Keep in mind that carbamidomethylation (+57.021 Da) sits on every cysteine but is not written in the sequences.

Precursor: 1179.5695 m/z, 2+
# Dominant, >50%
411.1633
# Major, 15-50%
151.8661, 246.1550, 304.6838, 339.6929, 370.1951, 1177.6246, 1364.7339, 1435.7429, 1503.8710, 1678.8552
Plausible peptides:
- (-17.03)-QNQGAQADQASVQALLEDYVAR, about even, 60%
Observed mass: 2357.124 Da
Marked peaks: 246.16 y2, 411.16 b4, 1177.62 y10

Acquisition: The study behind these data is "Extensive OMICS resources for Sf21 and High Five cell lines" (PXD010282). Organisms in this study: Spodoptera frugiperda and Trichoplusia ni. The sample: strain: High Five; material: cells; extract: tryptic peptides, high pH reversed-phase prefractionated; method: MaxQuant Andromeda peak list, HCD FTMS. Digested with trypsin. Fragments with a clear isotope pattern were recalculated as singly charged ions.